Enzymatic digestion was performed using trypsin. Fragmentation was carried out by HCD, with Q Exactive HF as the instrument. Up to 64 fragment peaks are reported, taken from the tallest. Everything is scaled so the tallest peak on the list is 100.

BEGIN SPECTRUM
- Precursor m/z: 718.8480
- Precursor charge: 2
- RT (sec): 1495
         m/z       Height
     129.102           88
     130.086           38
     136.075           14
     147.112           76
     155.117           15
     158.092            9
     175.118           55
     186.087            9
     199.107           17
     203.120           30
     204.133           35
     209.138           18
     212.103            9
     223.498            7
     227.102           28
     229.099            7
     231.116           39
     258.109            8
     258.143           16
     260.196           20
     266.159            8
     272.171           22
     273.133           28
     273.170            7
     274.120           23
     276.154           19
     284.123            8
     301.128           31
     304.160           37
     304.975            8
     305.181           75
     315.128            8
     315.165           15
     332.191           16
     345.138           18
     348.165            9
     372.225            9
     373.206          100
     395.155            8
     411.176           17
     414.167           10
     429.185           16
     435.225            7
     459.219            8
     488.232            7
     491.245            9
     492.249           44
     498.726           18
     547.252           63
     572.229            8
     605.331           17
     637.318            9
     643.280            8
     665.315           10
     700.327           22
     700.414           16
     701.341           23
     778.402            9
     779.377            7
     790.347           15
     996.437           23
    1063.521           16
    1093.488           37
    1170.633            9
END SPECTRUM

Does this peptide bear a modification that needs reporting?
No, there is none to report.

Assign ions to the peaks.
547.252 (y10 2+), 175.118 (y1), 231.116 (b2), 304.160 (y2), 1093.488 (y10), 203.120 (a2), 996.437 (y9), 498.726 (y9 2+), 158.092 (y1-NH3), 643.280 (y5)

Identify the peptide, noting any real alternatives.
VMLPPGAQHSDER (confidence 99%)
Likely co-fragmented peptide: HYQHVLAVDPEK (2+, m/z 718.37): 147.112 (y1), 276.154 (y2), 301.128 (b2), 373.206 (y3), 429.185 (b3), 488.232 (y4), 665.315 (b5), 1063.521 (b9)